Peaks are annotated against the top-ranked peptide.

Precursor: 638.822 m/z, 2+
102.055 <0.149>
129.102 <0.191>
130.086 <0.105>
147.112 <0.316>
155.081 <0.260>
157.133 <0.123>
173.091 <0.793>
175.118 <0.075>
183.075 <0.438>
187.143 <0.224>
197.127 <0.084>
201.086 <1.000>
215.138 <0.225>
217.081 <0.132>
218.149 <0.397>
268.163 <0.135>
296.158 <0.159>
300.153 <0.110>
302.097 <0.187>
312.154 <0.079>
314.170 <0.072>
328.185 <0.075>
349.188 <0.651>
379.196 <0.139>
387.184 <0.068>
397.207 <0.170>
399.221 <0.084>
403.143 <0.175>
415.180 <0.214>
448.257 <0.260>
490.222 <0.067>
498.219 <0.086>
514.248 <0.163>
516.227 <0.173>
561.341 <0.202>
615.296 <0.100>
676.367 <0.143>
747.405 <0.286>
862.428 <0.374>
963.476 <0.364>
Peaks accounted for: 147.112 -> y1 +K; 218.149 -> y2 +A; 349.188 -> y3 +M; 448.257 -> y4 +V; 561.341 -> y5 +L; 676.367 -> y6 +D; 747.405 -> y7 +A; 862.428 -> y8 +D; 963.476 -> y9 +T; 201.086 -> b2 +EA; 314.170 -> b3 +L; 129.102 -> y1-18; 130.086 -> y1-17; 183.075 -> b2-18; 296.158 -> b3-18; 397.207 -> b4-18; 102.055 -> a1; 173.091 -> a2; 187.143 -> int. LT-28; 197.127 -> int. LT-18; 215.138 -> int. LT; 217.081 -> int. TD; 300.153 -> int. ADL; 302.097 -> int. DAD; 328.185 -> int. DLV; 399.221 -> int. ADLV; 403.143 -> int. TDAD; 415.180 -> int. DADL
Peptide matches:
#1 EALTDADLVMAK (confidence 0.99)
Modifications: none
Matched intensity: 84%
Bonds covered: 10 of 11
Source protein: 3-oxoacyl-[acyl-carrier-protein] synthase 2 (fabF, A0A0K2GCE9)
Taxon: Nitrospira moscoviensis

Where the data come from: The sample comes from Nitrospira moscoviensis. Recorded for this sample: run type: fraction series; strain: M-1; genome: NZ_CP011801.1; material: cells; medium: NOB mineral salts medium with nitrite; setting: membrane bioreactor, steady state; extract: soluble protein fraction, high pH reversed-phase fractionated; fraction: high pH fraction 2. Proteolysis was carried out with trypsin. The peptides were measured on Q Exactive.